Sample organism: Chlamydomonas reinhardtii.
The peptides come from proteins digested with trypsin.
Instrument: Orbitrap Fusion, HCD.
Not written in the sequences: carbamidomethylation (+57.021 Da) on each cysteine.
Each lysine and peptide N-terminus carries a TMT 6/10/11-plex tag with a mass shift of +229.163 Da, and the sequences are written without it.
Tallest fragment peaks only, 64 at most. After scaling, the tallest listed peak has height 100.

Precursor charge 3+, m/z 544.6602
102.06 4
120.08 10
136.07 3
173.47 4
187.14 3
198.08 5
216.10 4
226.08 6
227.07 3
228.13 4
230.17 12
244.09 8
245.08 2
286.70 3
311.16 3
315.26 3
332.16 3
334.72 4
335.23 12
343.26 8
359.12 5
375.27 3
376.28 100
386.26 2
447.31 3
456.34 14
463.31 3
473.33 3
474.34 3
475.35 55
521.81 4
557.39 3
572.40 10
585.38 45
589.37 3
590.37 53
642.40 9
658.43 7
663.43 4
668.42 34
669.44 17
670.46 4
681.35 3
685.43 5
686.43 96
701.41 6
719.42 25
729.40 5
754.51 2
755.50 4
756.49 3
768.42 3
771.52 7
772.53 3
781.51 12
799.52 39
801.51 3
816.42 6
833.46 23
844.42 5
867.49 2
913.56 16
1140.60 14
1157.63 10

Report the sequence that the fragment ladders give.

Precursor m/z 544.6602, charge 3+, neutral mass 1630.959 Da.

y ladder, read from the C-terminal end, beginning with water plus a proton (19.018):
y1 376.28: +357.26 = K(+229.16)
y2 475.35: +99.07 = V
y3 590.37: +115.02 = D
y4 719.42: +129.05 = E
y5 833.46: +114.04 = N
End of the y ladder to MH+: 798.51 = residues left unassigned

b-ion ladder, read starting at the N-terminus, from a single proton (1.007):
b1 343.26: +342.25 = L/I with the terminal +229.16
b2 456.34: +113.08 = L/I
b3 585.38: +129.04 = E
b4 686.43: +101.05 = T
b5 799.52: +113.09 = L/I
b6 913.56: +114.04 = N
b8 1157.63: +244.07 = maybe D + E, or M(+15.99) + P; order not shown
Beyond the last b ion, up to the whole peptide (MH+, less water): 456.33 = maybe K(+229.16) + V; order not shown

The matching sequence is LLETLNEDVK, which has a calculated mass of 1630.955 Da. These steps cannot tell L from I.

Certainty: 0.99
What each peak is: 102.06 (imm(E)), 216.10 (internal NE-CO), 226.08 (internal NE-H2O), 227.07 (internal ED-H2O), 228.13 (internal LN), 230.17 (cleaved tag), 244.09 (internal NE), 245.08 (internal ED), 315.26 (a1), 343.26 (b1), 359.12 (internal NED), 376.28 (y1), 456.34 (b2), 475.35 (y2), 557.39 (a3), 585.38 (b3), 590.37 (y3), 658.43 (a4), 668.42 (b4-H2O), 686.43 (b4), 701.41 (y4-H2O), 719.42 (y4), 771.52 (a5), 781.51 (b5-H2O), 799.52 (b5), 833.46 (y5), 913.56 (b6), 1140.60 (b8-NH3), 1157.63 (b8)